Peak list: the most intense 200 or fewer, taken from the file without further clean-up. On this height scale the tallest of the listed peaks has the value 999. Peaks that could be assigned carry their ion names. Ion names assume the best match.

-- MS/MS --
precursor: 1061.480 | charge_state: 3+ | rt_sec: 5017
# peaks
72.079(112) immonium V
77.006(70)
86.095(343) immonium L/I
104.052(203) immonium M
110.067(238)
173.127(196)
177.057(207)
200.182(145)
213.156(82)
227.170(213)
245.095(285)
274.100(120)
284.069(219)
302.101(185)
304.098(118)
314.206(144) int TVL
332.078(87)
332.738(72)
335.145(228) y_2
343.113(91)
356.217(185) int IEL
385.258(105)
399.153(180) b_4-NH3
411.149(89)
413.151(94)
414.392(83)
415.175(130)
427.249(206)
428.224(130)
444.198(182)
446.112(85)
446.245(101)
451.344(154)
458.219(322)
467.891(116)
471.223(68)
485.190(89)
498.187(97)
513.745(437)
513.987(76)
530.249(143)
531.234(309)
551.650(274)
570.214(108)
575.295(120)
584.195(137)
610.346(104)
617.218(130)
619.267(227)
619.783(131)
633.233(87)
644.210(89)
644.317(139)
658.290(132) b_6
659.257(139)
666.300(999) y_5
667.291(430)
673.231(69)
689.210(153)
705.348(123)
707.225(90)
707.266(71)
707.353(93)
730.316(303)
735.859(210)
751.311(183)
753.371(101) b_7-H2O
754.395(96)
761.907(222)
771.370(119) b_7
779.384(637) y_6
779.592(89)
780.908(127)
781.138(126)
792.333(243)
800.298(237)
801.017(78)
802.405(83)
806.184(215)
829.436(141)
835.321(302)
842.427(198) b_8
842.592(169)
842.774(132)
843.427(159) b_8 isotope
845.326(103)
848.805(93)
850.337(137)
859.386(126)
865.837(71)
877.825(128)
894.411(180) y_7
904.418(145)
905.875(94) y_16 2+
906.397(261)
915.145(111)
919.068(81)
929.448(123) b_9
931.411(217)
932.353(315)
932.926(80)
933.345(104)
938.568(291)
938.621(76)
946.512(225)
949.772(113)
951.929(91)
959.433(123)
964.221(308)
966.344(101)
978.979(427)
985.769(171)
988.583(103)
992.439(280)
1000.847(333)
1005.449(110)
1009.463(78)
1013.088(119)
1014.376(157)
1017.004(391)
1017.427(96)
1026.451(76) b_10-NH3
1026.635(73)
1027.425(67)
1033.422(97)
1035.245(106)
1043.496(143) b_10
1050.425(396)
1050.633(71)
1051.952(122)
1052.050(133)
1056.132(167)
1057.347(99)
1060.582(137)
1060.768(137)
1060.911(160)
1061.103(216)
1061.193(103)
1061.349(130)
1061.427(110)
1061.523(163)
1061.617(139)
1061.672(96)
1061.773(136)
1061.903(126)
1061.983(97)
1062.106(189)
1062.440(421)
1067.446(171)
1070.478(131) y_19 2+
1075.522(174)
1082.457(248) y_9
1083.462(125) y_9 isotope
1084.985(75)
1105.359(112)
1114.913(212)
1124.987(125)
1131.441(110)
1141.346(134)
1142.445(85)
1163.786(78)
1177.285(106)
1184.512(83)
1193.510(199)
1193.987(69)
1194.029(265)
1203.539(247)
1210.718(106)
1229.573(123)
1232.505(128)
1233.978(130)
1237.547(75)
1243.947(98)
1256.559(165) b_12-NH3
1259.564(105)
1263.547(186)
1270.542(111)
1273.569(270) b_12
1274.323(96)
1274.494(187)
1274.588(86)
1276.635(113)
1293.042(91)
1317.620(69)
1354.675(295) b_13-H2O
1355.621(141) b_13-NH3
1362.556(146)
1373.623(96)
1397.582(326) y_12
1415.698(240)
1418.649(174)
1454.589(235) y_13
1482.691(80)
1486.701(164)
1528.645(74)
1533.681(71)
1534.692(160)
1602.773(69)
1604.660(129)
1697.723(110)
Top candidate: QGETIELASNETVLDQGEDAGMDLPYAC(cam)R (confidence 90%)
Theoretical neutral mass: 3181.4180 Da
Explained intensity: 20%
Cleavages seen: 14 of 28
From protein: (2Fe-2S)-binding protein (fdx, I3R5R2)
Species: Haloferax mediterranei

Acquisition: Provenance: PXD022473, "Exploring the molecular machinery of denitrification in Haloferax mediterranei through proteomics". The sample material stems from Haloferax mediterranei ATCC 33500. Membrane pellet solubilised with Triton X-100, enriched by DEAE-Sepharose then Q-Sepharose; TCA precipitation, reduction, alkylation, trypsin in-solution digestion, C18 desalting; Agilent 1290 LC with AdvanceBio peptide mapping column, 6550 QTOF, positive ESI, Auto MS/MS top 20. Sample details: strain: R-4 (ATCC 33500); material: membrane fraction (detergent micelles); genotype: wild type; treatment: anaerobic with 50 mM nitrate (denitrifying); time: 6 days anaerobic incubation; medium: 20% salt water with 0.5% yeast extract; extract: Triton X-100 solubilised membrane proteins; method: reversed-phase peptide LC, positive ESI QTOF, Auto MS/MS. Enzymatic digestion was performed using trypsin. Fragmentation by CID.